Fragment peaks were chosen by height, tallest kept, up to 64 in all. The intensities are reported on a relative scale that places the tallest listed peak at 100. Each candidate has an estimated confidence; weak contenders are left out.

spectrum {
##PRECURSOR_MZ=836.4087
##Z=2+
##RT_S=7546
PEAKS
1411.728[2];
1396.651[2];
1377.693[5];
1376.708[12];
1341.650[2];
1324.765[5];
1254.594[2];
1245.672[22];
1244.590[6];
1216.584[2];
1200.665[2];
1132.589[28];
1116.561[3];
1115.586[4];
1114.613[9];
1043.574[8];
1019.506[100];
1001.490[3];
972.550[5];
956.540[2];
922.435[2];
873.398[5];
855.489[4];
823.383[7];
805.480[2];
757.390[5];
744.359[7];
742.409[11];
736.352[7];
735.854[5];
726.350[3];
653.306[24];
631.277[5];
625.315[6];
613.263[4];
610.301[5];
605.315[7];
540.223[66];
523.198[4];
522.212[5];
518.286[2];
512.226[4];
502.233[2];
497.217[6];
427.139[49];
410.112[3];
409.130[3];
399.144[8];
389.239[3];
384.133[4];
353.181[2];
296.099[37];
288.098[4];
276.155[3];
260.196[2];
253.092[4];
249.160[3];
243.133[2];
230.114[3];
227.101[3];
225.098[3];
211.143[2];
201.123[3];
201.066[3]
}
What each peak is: 276.155 y2, 389.239 y3, 518.286 y4, 605.315 y5, 736.352 y6, 823.383 y7, 1019.506 y9, 1132.589 y10, 1245.672 y11, 1376.708 y12, 757.390 y13(2+), 296.099 b2, 427.139 b3, 540.223 b4, 653.306 b5, 1396.651 b12, 1001.490 y9-H2O, 409.130 b3-H2O, 522.212 b4-H2O, 399.144 a3, 512.226 a4, 625.315 a5, 211.143 int. IP, 243.133 int. EL, 502.233 int. PVSMS, 631.277 int. PVSMSE
Candidate: (carb)-DHMLIPVSMSELEK
Probability correct: 0.99
Modified residues: carbamylation on the N-terminus
Molecular formula: C71H118N18O24S2
Mass error: +1.2 ppm
Intensity explained: 73%
Bond coverage: 11 of 13
Protein match: N(G),N(G)-dimethylarginine dimethylaminohydrolase 1 (DDAH1, O94760)
Position in protein: 254-267
Protein's organism: Homo sapiens
Order not shown by the fragments: P6-V7, E13-K14

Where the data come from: The origin of the sample is Homo sapiens. Conditions of this sample: run type: fraction series; material: cell lysate tryptic digest; method: 2D SCX-RP UHPLC-MS/MS, long gradients; fraction: SCX 20 mM salt step. Proteins were cut into peptides with trypsin. Precursor fragmentation: HCD.